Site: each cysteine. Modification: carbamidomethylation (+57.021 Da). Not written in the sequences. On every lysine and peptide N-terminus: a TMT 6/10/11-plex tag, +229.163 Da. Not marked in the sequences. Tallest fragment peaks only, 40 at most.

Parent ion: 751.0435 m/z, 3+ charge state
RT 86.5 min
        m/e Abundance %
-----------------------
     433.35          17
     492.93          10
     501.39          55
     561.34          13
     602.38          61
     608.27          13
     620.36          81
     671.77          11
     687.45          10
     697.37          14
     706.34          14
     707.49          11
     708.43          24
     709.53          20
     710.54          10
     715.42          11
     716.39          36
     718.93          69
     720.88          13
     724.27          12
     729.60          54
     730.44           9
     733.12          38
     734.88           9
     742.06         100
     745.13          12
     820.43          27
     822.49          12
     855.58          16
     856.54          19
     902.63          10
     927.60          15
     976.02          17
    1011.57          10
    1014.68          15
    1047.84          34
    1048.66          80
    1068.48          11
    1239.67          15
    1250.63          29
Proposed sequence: AFCPDLDSDNSGKNPR
ID confidence: 0.90
Theoretical neutral mass: 2250.1105 Da; Mass error: -0.8 ppm; Share of listed intensity explained: 35%; Bonds covered: 6 of 15; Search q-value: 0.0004
Matched peaks:
ion	m/z
b7	1048.66
y9²⁺	602.38
y7²⁺	501.39
y11²⁺	716.39
b9	1250.63
b5	820.43
y15²⁺	976.02
b3	608.27
y13²⁺	822.49
precursor-H2O³⁺	745.13
y14²⁺	902.63
b4-H2O	687.45

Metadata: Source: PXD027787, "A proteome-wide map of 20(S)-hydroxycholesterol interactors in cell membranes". Sample species: Mus musculus. The protease here was trypsin. Fragmented by CID. MS2 resolution: low (0.5 m/z tolerance).